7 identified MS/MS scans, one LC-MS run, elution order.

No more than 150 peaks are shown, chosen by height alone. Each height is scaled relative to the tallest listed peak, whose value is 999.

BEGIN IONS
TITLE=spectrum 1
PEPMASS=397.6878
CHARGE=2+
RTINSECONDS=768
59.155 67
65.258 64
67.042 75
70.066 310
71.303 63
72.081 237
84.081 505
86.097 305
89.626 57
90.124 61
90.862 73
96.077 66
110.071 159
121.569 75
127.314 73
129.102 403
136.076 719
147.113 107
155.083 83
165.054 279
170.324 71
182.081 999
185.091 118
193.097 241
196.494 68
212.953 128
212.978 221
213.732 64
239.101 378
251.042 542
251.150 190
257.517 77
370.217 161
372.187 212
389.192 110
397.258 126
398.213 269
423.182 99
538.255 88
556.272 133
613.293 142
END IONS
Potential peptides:
  KGGEPSGY - highly likely
Cleavages seen: 3 of 7 | Source protein: Glutathione hydrolase 5 proenzyme (GGT5, A0AAA9TEN6) | Organism: Bos taurus
Peak assignments: [(70.07, "imm(P)"), (84.08, "imm(K-NH3)"), (136.08, "imm(Y)"), (182.08, "y1"), (239.10, "y2"), (372.19, "b4"), (423.18, "y4"), (538.26, "b6-H2O"), (556.27, "b6"), (613.29, "b7")]

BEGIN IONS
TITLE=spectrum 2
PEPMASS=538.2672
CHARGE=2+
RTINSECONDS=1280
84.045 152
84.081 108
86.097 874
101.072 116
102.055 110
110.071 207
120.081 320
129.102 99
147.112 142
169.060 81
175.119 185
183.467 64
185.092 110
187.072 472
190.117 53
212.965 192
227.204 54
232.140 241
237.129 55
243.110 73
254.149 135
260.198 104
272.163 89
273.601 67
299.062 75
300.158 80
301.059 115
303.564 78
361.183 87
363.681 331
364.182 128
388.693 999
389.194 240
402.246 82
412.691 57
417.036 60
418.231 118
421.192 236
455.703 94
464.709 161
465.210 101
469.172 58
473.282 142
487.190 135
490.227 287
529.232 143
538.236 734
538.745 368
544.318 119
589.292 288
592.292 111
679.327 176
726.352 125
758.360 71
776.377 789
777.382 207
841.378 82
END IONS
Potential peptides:
  EGIPSSSPSSK - almost certain
Cleavages seen: 6 of 10 | Source protein: RAB11-binding protein RELCH (RELCH, A0A3Q1M6S1) | Organism: Bos taurus
Peak assignments: [(84.05, "imm(E-H2O)"), (84.08, "imm(K-NH3)"), (86.10, "imm(L/I)"), (102.06, "a1"), (129.10, "y1-H2O"), (147.11, "y1"), (169.06, "b2-H2O"), (185.09, "PS internal"), (187.07, "b2"), (272.16, "a3"), (300.16, "b3"), (388.69, "y8^2"), (389.19, "y8^2 isotope"), (418.23, "y4"), (592.29, "y6"), (679.33, "y7"), (758.36, "y8-H2O"), (776.38, "y8"), (777.38, "y8 isotope")]
Looks chimeric with: FSDHVEEGR (2+, m/z 538.24): y1 175.12, y2 232.14, y3 361.18, y4 490.23, y5 589.29, y6 726.35, y7 841.38

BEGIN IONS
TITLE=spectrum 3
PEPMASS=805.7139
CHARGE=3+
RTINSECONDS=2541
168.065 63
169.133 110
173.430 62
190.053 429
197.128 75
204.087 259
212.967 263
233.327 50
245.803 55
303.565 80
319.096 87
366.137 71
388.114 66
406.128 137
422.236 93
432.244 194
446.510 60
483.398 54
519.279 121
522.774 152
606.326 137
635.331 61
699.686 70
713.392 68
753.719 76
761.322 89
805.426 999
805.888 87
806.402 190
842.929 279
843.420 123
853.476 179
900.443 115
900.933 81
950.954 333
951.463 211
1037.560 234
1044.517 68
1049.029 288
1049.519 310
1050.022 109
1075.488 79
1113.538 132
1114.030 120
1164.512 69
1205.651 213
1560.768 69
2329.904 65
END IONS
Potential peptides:
  [Acetyl]-M[Oxidation]EPVTDSGDRPGAPAASGLSASQR - highly likely
Cleavages seen: 8 of 23 | Source protein: Guided entry of tail-anchored proteins factor (CAMLG, Q32LF9) | Organism: Bos taurus
Peak assignments: [(190.05, "b1"), (319.10, "b2"), (522.77, "y11^2"), (635.33, "y14^2"), (699.69, "y22^3"), (713.39, "y15^2"), (761.32, "b15-H2O^2"), (842.93, "y18^2"), (900.44, "y19^2"), (950.95, "y20^2"), (951.46, "y20^2 isotope"), (1049.03, "y22^2"), (1113.54, "y23^2")]

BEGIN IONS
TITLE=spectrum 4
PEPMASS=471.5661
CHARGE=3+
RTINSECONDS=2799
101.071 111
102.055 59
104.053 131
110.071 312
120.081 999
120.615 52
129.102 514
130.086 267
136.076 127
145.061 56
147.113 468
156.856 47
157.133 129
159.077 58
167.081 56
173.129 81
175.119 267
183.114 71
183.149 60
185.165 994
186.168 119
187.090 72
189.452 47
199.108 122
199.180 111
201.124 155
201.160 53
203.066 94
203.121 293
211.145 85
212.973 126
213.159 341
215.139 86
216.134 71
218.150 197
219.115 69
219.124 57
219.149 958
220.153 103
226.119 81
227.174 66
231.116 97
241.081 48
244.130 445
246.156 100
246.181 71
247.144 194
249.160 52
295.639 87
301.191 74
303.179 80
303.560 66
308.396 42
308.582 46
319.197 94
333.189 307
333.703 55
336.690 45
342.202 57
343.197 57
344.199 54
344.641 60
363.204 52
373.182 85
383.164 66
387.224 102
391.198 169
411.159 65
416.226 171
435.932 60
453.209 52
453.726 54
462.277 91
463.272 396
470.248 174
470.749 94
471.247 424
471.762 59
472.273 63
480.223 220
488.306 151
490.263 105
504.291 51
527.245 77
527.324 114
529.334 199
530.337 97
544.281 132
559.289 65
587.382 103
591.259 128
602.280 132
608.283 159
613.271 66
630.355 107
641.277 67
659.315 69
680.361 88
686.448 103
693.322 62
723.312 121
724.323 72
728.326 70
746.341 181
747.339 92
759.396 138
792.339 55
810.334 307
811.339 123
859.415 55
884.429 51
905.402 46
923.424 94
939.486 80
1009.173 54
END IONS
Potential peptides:
  FVSGVLSDQM[Oxidation]SAR - almost certain
Cleavages seen: 10 of 12 | Source protein: Solute carrier family 37 member 4 (SLC37A4, A0A3Q1LIP1) | Organism: Bos taurus
Peak assignments: [(101.07, "imm(Q)"), (104.05, "imm(M)"), (120.08, "imm(F)"), (175.12, "y1"), (219.15, "a2"), (220.15, "a2 isotope"), (226.12, "VSG-H2O internal"), (244.13, "VSG internal"), (246.16, "y2"), (247.14, "b2"), (295.64, "y5-H2O^2"), (333.19, "y3"), (343.20, "VSGV internal"), (363.20, "a4"), (373.18, "b4-H2O"), (391.20, "b4"), (416.23, "y4-CH4SO"), (453.21, "y8-H2O^2"), (480.22, "y4"), (490.26, "b5"), (544.28, "y5-CH4SO"), (591.26, "y5-NH3"), (608.28, "y5"), (659.32, "y6-CH4SO"), (723.31, "y6"), (746.34, "y7-CH4SO"), (747.34, "y7-CH4SO isotope"), (792.34, "y7-H2O"), (810.33, "y7"), (811.34, "y7 isotope"), (923.42, "y8")]

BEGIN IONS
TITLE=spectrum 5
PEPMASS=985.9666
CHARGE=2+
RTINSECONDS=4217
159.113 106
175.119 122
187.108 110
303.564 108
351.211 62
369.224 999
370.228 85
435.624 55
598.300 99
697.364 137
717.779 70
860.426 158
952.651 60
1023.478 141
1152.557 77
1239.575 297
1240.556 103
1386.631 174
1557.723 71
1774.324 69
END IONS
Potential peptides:
  SVLGNNFSEYYVNDPPR - almost certain
Cleavages seen: 6 of 16 | Source protein: GTP cyclohydrolase 1 feedback regulatory protein (GCHFR, Q32L41) | Organism: Bos taurus
Peak assignments: [(159.11, "a2"), (175.12, "y1"), (187.11, "b2"), (351.21, "y3-H2O"), (369.22, "y3"), (370.23, "y3 isotope"), (697.36, "y6"), (860.43, "y7"), (1386.63, "y11")]

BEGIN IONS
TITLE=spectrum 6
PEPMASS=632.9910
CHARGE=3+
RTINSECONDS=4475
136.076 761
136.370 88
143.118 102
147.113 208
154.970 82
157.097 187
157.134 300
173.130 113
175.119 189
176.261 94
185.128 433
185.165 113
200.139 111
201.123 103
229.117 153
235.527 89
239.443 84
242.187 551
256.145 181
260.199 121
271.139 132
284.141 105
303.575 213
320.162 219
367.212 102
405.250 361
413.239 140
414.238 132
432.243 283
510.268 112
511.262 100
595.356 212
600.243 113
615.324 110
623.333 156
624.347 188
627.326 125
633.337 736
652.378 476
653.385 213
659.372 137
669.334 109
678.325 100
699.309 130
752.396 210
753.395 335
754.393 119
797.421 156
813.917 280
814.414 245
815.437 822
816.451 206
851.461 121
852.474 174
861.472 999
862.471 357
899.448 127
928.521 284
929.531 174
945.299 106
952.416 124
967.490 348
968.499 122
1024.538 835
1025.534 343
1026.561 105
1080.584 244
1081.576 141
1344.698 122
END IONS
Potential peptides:
  VGNPWDSNVLYGPLHTK - almost certain
Cleavages seen: 8 of 16 | Source protein: Alpha-aminoadipic semialdehyde dehydrogenase (ALDH7A1, Q2KJC9) | Organism: Bos taurus
Peak assignments: [(136.08, "imm(Y)"), (147.11, "y1"), (157.10, "b2"), (271.14, "b3"), (367.21, "y3-H2O"), (595.36, "y5"), (600.24, "PWDSN internal"), (652.38, "y6"), (653.39, "y6 isotope"), (699.31, "PWDSNV internal"), (797.42, "y7-H2O"), (813.92, "y14^2"), (814.41, "y14^2 isotope"), (815.44, "y7"), (899.45, "y16^2"), (928.52, "y8"), (929.53, "y8 isotope"), (952.42, "b9-NH3")]
Looks chimeric with: LALDVEIATYR (2+, m/z 632.35): y1 175.12, b2 185.13, b4 413.24, y4 510.27, y6 752.40, y7 851.46

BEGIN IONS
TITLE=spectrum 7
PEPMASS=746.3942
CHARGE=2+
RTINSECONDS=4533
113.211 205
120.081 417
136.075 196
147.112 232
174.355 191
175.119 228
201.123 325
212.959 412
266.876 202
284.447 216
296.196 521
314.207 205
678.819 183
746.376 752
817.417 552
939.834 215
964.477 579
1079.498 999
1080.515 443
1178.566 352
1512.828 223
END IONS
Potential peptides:
  LSLVDFGSQEAVAR - highly likely
Cleavages seen: 6 of 13 | Source protein: Glutamyl-tRNA(Gln) amidotransferase subunit C, mitochondrial (GATC, Q2KIF1) | Organism: Bos taurus
Peak assignments: [(120.08, "imm(F)"), (175.12, "y1"), (201.12, "b2"), (296.20, "b3-H2O"), (314.21, "b3"), (817.42, "y8"), (964.48, "y9"), (1079.50, "y10"), (1178.57, "y11")]

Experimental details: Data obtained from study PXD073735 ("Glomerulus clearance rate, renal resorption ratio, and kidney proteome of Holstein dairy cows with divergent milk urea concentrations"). The sample material stems from Bos taurus. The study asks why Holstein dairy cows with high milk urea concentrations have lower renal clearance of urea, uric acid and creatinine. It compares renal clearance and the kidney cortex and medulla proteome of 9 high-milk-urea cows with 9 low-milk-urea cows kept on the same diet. Recorded for this sample: strain: German Holstein; material: kidney cortex and medulla; medium: total mixed ration, 15% crude protein. Digestion protease: trypsin. Mass spectrometer used: Q Exactive HF.